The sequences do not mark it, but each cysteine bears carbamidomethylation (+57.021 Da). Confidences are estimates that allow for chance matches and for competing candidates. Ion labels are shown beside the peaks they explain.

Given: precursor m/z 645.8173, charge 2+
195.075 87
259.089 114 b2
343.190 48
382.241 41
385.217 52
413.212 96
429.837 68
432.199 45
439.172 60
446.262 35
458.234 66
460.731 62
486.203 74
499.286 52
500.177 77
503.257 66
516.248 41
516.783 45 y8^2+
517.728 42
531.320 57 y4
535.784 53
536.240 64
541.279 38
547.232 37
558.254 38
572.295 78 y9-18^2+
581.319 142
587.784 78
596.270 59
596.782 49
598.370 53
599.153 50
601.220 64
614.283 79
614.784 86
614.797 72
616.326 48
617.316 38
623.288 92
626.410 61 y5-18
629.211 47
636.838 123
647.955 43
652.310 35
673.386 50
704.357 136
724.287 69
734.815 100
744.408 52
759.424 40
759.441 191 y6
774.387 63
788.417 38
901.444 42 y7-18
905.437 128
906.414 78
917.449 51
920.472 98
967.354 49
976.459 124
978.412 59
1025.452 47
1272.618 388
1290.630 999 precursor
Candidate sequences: {"EELCDILDRK": "55%", "AEIAMASIAPCR selected as M+1": "25%"}
More than one peptide fits the precursor and some of the fragments.

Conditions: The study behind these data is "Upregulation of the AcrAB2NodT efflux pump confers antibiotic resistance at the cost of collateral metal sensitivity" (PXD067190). Sample organism: Caulobacter vibrioides. Experimental condition: material: whole cells (total protein fraction). The proteins had been digested by trypsin. Instrument of acquisition: timsTOF Pro.